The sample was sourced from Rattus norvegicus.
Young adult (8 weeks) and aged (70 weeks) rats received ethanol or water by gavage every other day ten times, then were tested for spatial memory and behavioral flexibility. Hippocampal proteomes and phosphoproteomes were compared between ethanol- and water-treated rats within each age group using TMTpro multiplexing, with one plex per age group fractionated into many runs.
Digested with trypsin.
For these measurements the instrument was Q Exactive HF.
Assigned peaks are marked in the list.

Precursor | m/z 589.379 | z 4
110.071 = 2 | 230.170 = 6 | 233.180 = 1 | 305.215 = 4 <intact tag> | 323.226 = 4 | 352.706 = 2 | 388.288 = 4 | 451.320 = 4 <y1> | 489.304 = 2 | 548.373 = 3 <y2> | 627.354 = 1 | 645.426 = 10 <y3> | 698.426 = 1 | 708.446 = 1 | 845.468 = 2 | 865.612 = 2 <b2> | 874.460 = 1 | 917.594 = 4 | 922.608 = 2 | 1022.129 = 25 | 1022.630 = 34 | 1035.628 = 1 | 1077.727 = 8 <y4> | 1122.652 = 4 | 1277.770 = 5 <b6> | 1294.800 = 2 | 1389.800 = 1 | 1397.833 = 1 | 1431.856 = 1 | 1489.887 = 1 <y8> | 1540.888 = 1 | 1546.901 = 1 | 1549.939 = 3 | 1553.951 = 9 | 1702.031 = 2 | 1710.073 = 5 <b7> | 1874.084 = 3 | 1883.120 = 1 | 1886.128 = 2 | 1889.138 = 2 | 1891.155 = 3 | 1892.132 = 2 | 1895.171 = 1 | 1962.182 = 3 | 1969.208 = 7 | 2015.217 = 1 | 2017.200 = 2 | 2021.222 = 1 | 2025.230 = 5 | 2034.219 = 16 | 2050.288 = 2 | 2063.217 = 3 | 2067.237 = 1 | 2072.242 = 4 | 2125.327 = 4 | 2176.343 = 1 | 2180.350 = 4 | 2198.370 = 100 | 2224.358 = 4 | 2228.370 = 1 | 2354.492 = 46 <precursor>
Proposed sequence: [+304.2071]-KK[+304.2071]GPEEK[+304.2071]PPK[+304.2071] (0.50) / K[+304.2071]K[+304.2071]GPEEK[+304.2071]PPK[+304.2071] (0.30)
Same sequence; the site is what is uncertain.
Observed mass: 2353.487 Da